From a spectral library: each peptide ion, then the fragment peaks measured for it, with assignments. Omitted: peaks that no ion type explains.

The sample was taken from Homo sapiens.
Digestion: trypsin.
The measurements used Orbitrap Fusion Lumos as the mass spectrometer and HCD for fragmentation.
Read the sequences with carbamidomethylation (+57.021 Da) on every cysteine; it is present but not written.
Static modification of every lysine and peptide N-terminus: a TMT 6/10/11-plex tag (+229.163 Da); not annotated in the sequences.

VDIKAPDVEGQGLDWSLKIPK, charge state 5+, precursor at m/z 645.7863
<pre>
{159.09, 223} [immonium W]
{186.09, 56} [int. GQ]
{213.09, 58} [int. PD]
{230.17, 338} [cleaved tag]
{237.17, 71} [y2 2+]
{274.12, 64} [int. WS]
{376.28, 187} [y1]
{444.27, 84} [b2]
{457.81, 225} [b4 2+]
{471.35, 80} [int. IK]
{472.34, 205} [y4 2+]
{473.33, 924} [y2]
{493.33, 457} [b5 2+]
{528.88, 193} [y5 2+]
{558.38, 160} [int. SLK]
{572.40, 384} [y6 2+]
{586.41, 101} [y3]
{599.37, 999} [b7 2+]
{642.19, 58} [p-H2O 5+]
{642.39, 57} [p-H2O 5+ M+1]
{648.90, 402} [b8 2+]
{665.44, 514} [y7 2+]
{671.47, 50} [int. SLKI]
{713.42, 644} [b9 2+]
{722.95, 690} [y8 2+]
{741.93, 264} [b10 2+]
{744.46, 66} [int. WSLK]
{779.49, 109} [y9 2+]
{805.96, 235} [b11 2+]
{808.00, 360} [y10 2+]
{825.47, 84} [b12-H2O 2+]
{834.47, 607} [b12 2+]
{880.50, 91} [b18 3+]
{891.01, 87} [b13 2+]
{900.54, 117} [y12 2+]
{948.53, 368} [b14 2+]
</pre>
Confidence: 99%

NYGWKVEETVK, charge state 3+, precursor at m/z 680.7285
<pre>
{136.08, 88} [immonium Y]
{230.17, 999} [cleaved tag]
{316.22, 103} [a1]
{344.21, 391} [b1]
{376.28, 553} [y1]
{475.35, 225} [y2]
{479.28, 105} [a2]
{507.28, 203} [b2]
{554.32, 406} [b5 2+]
{564.30, 163} [b3]
{576.39, 264} [y3]
{603.86, 223} [b6 2+]
{645.90, 143} [y7 2+]
{668.38, 394} [b7 2+]
{674.72, 153} [p-H2O 3+]
{675.06, 377} [p-NH3 3+]
{705.43, 257} [y4]
{715.42, 134} [int. KVEE]
{722.38, 119} [a4]
{732.90, 267} [b8 2+]
{738.95, 120} [y8 2+]
{750.38, 90} [b4]
{767.45, 306} [y9 2+]
{783.42, 285} [b9 2+]
{816.46, 112} [y5-H2O]
{832.96, 135} [b10 2+]
{834.48, 328} [y5]
{848.99, 294} [y10 2+]
{933.54, 366} [y6]
</pre>
Confidence: 99%

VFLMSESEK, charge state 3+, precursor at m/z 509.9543
<pre>
{120.08, 189} [immonium F]
{189.09, 173} [int. SE-CO]
{199.07, 147} [int. SE-H2O]
{217.08, 147} [int. SE]
{230.17, 541} [cleaved tag]
{244.16, 33} [y2-H2O 2+]
{301.24, 103} [a1]
{329.24, 359} [b1]
{376.28, 842} [y1]
{448.31, 47} [a2]
{476.31, 800} [b2]
{487.31, 131} [y2-H2O]
{505.32, 400} [y2]
{561.40, 110} [a3]
{574.34, 61} [y3-H2O]
{589.39, 999} [b3]
{592.35, 721} [y3]
{692.44, 36} [a4]
{703.39, 84} [y4-H2O]
{720.43, 306} [b4]
{789.45, 177} [b5-H2O]
{807.46, 111} [b5]
{936.50, 54} [b6]
</pre>
Confidence: 99%

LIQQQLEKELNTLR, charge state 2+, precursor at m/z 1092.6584
<pre>
{175.12, 166} [y1]
{230.17, 458} [cleaved tag]
{288.20, 54} [y2]
{315.26, 196} [a1]
{343.25, 440} [b1]
{389.25, 37} [y3]
{428.34, 62} [a2]
{456.34, 295} [b2]
{486.27, 28} [y4-NH3]
{503.29, 54} [y4]
{551.84, 44} [y7 2+]
{556.40, 41} [a3]
{584.40, 212} [b3]
{616.38, 205} [y5]
{684.46, 40} [a4]
{712.46, 128} [b4]
{745.43, 59} [y6]
{784.97, 67} [b9 2+]
{800.97, 33} [y11 2+]
{812.51, 43} [a5]
{840.51, 141} [b5]
{841.51, 40} [b10 2+]
{864.99, 63} [y12 2+]
{898.54, 104} [b11 2+]
{921.54, 131} [y13 2+]
{949.07, 76} [b12 2+]
{953.59, 86} [b6]
{996.60, 31} [b13-H2O 2+]
{1005.61, 64} [b13 2+]
{1082.64, 131} [b7]
{1083.65, 155} [p-H2O 2+]
{1084.15, 999} [p-NH3 2+]
{1085.65, 32} [y7-NH3]
{1102.68, 164} [y7]
{1231.71, 83} [y8]
{1344.81, 123} [y9]
{1439.90, 44} [b8]
{1455.82, 35} [y10-NH3]
{1472.87, 80} [y10]
{1568.95, 58} [b9]
{1600.92, 65} [y11]
{1728.99, 64} [y12]
{1842.07, 41} [y13]
</pre>
Confidence: 99%